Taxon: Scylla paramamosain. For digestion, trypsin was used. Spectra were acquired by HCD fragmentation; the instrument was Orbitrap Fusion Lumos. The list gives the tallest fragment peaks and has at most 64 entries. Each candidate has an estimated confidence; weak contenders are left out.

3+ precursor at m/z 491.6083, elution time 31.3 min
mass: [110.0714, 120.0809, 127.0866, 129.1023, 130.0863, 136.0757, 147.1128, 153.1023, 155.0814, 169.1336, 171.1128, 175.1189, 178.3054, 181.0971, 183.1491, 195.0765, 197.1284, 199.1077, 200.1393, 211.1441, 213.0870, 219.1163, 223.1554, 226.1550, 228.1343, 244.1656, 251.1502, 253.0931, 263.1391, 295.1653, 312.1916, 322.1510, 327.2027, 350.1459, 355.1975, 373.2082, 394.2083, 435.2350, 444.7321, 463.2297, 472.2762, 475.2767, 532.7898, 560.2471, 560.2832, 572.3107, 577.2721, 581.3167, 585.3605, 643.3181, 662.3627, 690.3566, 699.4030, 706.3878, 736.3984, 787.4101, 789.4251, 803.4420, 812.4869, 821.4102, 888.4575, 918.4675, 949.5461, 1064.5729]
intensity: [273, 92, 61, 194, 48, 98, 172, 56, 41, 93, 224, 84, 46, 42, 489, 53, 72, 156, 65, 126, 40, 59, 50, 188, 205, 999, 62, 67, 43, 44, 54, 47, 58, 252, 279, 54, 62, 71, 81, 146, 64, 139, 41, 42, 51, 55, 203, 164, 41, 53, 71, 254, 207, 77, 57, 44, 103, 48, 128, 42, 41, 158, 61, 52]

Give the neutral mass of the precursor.
Applying (m/z − 1.00728) × 3 yields 1471.803 Da.

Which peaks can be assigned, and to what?
147.1128,y1 +K
244.1656,y2 +P
373.2082,y3 +E
472.2762,y4 +V
585.3605,y5 +I
699.4030,y6 +N
812.4869,y7 +I
949.5461,y8 +H
475.2767,y8²⁺
1064.5729,y9 +D
532.7898,y9²⁺
581.3167,y10²⁺ +P
199.1077,b2 +TP
312.1916,b3 +L
888.4575,b8
444.7321,b8²⁺
129.1023,y1-H2O
130.0863,y1-NH3
226.1550,y2-H2O
355.1975,y3-H2O
572.3107,y10-H2O²⁺
181.0971,b2-H2O
643.3181,b6-H2O
171.1128,a2
183.1491,internal PL-CO
200.1393,internal IN-CO
211.1441,internal PL
213.0870,internal PD
223.1554,internal HI-CO
228.1343,internal IN
251.1502,internal HI
253.0931,internal DH
327.2027,internal NIV
350.1459,internal PDH
463.2297,internal LPDH
560.2832,internal PLPDH
577.2721,internal PDHIN
690.3566,internal PDHINI
110.0714,imm H

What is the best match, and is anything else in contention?
  TPLPDHINIVEPK - almost certain

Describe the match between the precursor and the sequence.
A theoretical m/z of 491.6084 puts the error at -0.3 ppm.